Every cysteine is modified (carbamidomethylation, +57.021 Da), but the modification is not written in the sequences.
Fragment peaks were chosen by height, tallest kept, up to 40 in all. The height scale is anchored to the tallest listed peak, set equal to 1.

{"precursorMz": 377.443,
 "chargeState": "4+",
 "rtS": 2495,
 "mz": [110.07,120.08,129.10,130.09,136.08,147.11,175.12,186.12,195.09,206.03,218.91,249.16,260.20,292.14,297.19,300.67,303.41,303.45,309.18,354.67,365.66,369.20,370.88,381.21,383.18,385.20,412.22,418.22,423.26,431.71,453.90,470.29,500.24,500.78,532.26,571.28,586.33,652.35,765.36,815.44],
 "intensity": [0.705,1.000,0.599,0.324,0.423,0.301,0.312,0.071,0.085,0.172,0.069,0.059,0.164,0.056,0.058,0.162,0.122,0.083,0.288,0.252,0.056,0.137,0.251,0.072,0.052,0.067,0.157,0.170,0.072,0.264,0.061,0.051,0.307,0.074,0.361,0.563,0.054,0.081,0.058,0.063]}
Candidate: FNRNLPGHAMGHR
Est. probability: 99%
Modifications: none
Chemical formula: C64H99N25O16S
Share of listed intensity explained: 53%
Bonds covered: 10 of 12
Order not shown by the fragments: N2-R3, G11-H12
Assignments:
120.08	imm. F
110.07	imm. H
571.28	y_5
532.26	b_4
175.12	y_1
500.24	y_4
431.71	y_8(2+)
354.67	y_6(2+)
418.22	b_3
369.20	y_3
195.09	int GH
385.20	int NRN
453.90	y_12(3+)
765.36	y_7
383.18	y_7(2+)

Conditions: The sample under study is from Drosophila virilis. FLAG pull-down; on-bead trypsin digestion, reduction, alkylation, desalting; Ultimate 3000 nanoLC, 15 cm ReproSil C18-AQ column, 50-min acetonitrile gradient; Q Exactive HF, data-dependent top-10 acquisition, label-free. The digestion used trypsin. Acquisition details: instrument Q Exactive HF, fragmentation HCD.